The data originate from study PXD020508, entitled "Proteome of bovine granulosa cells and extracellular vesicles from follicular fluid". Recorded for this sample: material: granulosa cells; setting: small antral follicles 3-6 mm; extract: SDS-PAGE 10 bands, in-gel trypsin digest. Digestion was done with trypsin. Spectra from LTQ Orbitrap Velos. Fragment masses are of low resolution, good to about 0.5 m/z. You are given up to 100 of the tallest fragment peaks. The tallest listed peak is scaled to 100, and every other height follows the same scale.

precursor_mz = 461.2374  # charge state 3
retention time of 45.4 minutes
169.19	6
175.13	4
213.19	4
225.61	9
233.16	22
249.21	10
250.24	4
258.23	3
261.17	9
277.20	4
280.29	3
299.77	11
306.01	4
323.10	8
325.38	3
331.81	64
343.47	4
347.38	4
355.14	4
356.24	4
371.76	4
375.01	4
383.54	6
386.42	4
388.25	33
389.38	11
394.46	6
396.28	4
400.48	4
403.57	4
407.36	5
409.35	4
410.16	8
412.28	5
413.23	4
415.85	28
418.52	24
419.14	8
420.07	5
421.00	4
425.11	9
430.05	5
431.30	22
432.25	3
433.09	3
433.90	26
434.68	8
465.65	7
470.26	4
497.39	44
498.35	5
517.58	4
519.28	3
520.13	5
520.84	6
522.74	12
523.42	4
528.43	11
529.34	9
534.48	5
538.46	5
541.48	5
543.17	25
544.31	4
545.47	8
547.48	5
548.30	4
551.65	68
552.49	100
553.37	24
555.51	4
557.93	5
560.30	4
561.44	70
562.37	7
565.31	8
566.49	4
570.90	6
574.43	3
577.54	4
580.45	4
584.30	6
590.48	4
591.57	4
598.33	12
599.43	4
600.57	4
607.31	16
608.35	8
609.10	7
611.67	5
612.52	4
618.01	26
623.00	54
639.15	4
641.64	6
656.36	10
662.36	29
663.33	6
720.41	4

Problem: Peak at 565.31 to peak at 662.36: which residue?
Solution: The peaks are 97.05 apart, matching proline (P) with residue mass 97.05.

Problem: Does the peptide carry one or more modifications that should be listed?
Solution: The answer is yes: oxidation on M1 and oxidation on M9.

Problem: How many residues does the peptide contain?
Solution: The peptide is 11 residues long.

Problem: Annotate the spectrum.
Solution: 175.13: y1 +R, 225.61: y3^2 +M(ox)K, 565.31: y4 +D, 662.36: y5 +P, 331.81: y5^2, 388.25: y6^2 +L, 497.39: y8^2 +AF, 561.44: y9^2 +Q, 618.01: y10^2 +L, 261.17: b2 +M(ox)L, 607.31: b5 +QAF, 720.41: b6 +L, 552.49: y9-H2O^2, 233.16: a2, 608.35: b5 isotope, 663.33: y5 isotope

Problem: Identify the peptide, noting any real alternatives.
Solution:
  M(ox)LQAFLPDM(ox)KR	99%

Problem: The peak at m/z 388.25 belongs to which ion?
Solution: The signal at m/z 388.25 corresponds to y6^2, namely the last 6 residues (LPDMKR), charge 2+.

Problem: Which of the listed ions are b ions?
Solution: b2, b5 and b6.

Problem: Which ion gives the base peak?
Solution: Assignment for m/z 552.49: y9-H2O^2, i.e. the last 9 residues (QAFLPDMKR), charge 2+ after loss of water.

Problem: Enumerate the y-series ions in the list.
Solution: y1, y3, y4, y5, y6, y8, y9 and y10.